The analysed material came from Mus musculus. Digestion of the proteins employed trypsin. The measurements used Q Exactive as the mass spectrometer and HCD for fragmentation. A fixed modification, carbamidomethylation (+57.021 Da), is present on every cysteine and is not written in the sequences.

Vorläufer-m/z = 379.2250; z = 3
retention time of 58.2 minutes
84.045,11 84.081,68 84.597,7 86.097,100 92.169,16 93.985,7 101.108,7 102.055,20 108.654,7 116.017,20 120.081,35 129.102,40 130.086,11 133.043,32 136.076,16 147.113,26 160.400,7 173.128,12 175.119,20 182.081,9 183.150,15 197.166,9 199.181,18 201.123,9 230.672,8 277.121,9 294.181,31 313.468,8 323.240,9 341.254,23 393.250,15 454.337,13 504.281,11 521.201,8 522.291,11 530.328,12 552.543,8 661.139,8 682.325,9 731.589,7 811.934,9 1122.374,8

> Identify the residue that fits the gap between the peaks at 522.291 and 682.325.
Delta = 160.034; match: cysteine (C) with carbamidomethylation (residue mass 160.031).

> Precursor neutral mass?
Taking the proton mass 1.00728 off the m/z and then multiplying by 3 gives 1134.653 Da.

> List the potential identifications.
KLVLCEVFK
Match confidence: 99%

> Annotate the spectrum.
m/z 84.05: Imm-E-H2O
m/z 84.08: Imm-K-NH3
m/z 86.10: Imm-L/I
m/z 101.11: a1
m/z 102.06: Imm-E
m/z 120.08: Imm-F
m/z 129.10: y1-H2O
m/z 130.09: y1-NH3
m/z 133.04: Imm-C(cam)
m/z 147.11: y1
m/z 294.18: y2
m/z 323.24: b3-H2O
m/z 341.25: b3
m/z 393.25: y3
m/z 454.34: b4
m/z 504.28: y8²⁺
m/z 522.29: y4
m/z 682.33: y5

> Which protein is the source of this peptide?
Glutamine synthetase (Glul, P15105), residues 95 to 103 (other genes whose proteins hold it: 2).